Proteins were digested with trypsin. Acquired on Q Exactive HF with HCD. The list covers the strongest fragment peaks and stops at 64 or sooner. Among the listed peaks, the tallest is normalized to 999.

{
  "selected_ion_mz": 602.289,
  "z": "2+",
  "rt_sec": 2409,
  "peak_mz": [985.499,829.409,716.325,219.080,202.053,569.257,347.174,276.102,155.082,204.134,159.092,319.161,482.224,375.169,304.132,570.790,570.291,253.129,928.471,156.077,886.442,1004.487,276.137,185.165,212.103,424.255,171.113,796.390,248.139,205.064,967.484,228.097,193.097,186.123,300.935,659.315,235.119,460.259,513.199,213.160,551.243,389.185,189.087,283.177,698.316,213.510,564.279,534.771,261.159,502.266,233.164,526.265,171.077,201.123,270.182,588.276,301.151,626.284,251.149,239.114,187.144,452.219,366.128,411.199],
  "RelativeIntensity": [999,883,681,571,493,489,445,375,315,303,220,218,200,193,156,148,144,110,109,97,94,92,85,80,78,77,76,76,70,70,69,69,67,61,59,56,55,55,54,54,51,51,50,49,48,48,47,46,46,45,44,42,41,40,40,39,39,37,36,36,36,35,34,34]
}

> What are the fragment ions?
y2 at 204.134, y3 at 319.161, y4 at 482.224, y5 at 569.257, y6 at 716.325, y7 at 829.409, y8 at 928.471, y9 at 985.499, b2 at 219.080, b3 at 276.102, b4 at 375.169, y2-H2O at 186.123, y3-H2O at 301.151, y5-H2O at 551.243, y6-H2O at 698.316, y9-H2O at 967.484, b2-CH4SO at 155.082, b3-CH4SO at 212.103, b5-CH4SO at 424.255, a4 at 347.174, precursor-CH4SO++ at 570.291, VL-CO internal at 185.165, M[Oxidation]G internal at 205.064, VL internal at 213.160, LF-CO internal at 233.164, LF internal at 261.159, GVL internal at 270.182, M[Oxidation]GV internal at 304.132, SYD internal at 366.128, FSYD internal at 513.199, precursor-CH4SO++ isotope at 570.790

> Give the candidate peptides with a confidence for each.
AM[Oxidation]GVLFSYDGK (99%)

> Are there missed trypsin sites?
It has none.

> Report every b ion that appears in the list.
b2, b3 and b4.

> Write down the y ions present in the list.
y2, y3, y4, y5, y6, y7, y8 and y9.